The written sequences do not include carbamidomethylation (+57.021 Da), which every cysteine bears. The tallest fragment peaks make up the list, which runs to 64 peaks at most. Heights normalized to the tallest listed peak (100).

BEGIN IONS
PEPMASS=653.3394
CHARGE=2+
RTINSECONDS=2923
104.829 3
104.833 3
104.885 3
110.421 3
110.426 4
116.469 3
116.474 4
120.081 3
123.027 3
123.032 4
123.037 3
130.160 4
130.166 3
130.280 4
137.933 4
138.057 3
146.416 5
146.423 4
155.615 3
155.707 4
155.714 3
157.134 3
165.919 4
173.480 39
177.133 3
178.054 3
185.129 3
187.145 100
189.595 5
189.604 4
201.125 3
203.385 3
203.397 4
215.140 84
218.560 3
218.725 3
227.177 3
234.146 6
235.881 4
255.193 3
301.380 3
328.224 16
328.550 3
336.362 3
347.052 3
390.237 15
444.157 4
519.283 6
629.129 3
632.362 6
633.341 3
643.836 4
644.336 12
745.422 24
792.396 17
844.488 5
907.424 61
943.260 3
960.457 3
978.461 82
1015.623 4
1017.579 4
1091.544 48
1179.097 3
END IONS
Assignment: TLLAN[Deamidated]CIEGVSK
Certainty: 99%
Modified residues: deamidation on N5
Elemental formula: C55H96N14O20S
Monoisotopic mass: 1304.6646 Da
Precursor mass error: -0.3 ppm
Share of listed intensity explained: 67%
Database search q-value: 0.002
Source protein: Large ribosomal subunit protein uL6 (rplF, Q72CG5)
Location: 70-81
Taxon: Nitratidesulfovibrio vulgaris
Neutral mass: 1304.664 Da
Stretches of unproven order: T1-L2, G9-V10, S11-K12
Labelled peaks:
187.145 a2
215.140 b2
978.461 y9
907.424 y8
1091.544 y10
792.396 y7
328.224 b3
390.237 y4
644.336 p-H2O++
234.146 y2
632.362 y6
519.283 y5
185.129 LA internal
960.457 y9-H2O
227.177 LL internal
157.134 LA-CO internal

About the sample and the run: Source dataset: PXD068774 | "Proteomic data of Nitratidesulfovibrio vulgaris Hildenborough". Sampled organism(s): Nitratidesulfovibrio vulgaris str. Hildenborough. Sample conditions: strain: Hildenborough DSM 644; material: whole cell pellet; treatment: no sulfamethoxazole; dose: 0 µM; medium: hydrogen, acetate, sulfate; time: day 31, late stationary phase; extract: tryptic digest of crude extract. The sample was digested using trypsin. Spectra were acquired by HCD fragmentation; the instrument was Orbitrap Fusion.